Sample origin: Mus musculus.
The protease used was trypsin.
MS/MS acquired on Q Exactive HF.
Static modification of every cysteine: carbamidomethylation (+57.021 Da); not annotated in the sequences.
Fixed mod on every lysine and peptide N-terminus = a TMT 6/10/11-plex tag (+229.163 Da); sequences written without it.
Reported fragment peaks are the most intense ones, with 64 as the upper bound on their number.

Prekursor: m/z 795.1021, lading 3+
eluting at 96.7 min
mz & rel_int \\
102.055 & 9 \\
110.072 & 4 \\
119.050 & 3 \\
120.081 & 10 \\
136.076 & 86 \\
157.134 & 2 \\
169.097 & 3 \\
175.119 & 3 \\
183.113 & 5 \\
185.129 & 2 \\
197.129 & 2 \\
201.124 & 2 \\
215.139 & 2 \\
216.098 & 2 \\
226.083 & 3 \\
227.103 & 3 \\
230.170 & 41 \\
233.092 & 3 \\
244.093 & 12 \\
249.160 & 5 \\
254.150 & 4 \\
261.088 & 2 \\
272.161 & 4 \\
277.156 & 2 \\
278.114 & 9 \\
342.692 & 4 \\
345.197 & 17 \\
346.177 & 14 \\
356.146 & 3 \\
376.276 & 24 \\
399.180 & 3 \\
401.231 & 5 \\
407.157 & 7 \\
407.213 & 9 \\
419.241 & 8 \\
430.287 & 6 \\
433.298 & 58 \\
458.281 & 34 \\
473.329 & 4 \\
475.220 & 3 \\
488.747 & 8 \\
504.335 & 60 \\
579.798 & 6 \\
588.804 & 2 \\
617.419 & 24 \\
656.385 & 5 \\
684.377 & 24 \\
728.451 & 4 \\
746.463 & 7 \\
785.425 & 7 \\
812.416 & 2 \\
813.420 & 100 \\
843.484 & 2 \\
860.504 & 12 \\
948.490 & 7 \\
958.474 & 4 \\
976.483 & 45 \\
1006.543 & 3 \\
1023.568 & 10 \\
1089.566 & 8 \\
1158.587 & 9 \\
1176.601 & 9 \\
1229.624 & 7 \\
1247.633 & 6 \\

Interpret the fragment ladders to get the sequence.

At charge 3+, a precursor m/z of 795.1021 gives a neutral mass of 2382.284 Da.

Reading from the C-terminal end, the y series starts at water plus a proton (19.018):
y1 376.276: +357.258 = K(+229.16)
y2 433.298: +57.022 = G
y3 504.335: +71.037 = A
y4 617.419: +113.084 = L/I
y5 746.463: +129.044 = E
y6 860.504: +114.041 = N
y7 1023.568: +163.064 = Y
Gap between the last y ion and the whole peptide (MH+): 1359.72 = residues not identified by this step

b series, N-terminal end first, starting from the mass of a proton (1.007):
b1 345.197: +344.190 = D with the terminal +229.16
b2 458.281: +113.084 = L/I
b4 684.377: +226.096 = maybe E + P; order not shown
b5 813.420: +129.043 = E
b6 976.483: +163.063 = Y
b7 1089.566: +113.083 = L/I
b8 1176.601: +87.035 = S
b9 1247.633: +71.032 = A

The complement of y 1023.568 lies 113.10 from b 1247.633: L/I

The steps fix DL[226.096 Da]EYLSALYNELAGK, where a mass stands for residues that they leave open. Leu and Ile weigh the same, so both are written L.

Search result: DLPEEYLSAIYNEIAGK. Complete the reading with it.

The gap of 226.096 is PE, calculated 226.095.
Peptide mass: 2382.272 Da (calculated).

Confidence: near certain, 99%
Matched peaks:
immonium E	102.055
immonium Y	136.076
AI-CO internal	157.134
LS-H2O internal	183.113
AI internal	185.129
LS internal	201.124
NE-CO internal	216.098
NE-H2O internal	226.083
PE internal	227.103
intact tag	230.170
NE internal	244.093
YL-CO internal	249.160
LSA-H2O internal	254.150
LSA internal	272.161
YL internal	277.156
YN internal	278.114
b1	345.197
PEE internal	356.146
y1	376.276
YNE internal	407.157
a2	430.287
y2	433.298
b2	458.281
y3	504.335
y4	617.419
a4	656.385
b4	684.377
y5-H2O	728.451
y5	746.463
a5	785.425
b5	813.420
y6-NH3	843.484
y6	860.504
a6	948.490
b6-H2O	958.474
b6	976.483
y7-NH3	1006.543
y7	1023.568
b7	1089.566
b8-H2O	1158.587
b8	1176.601
b9-H2O	1229.624
b9	1247.633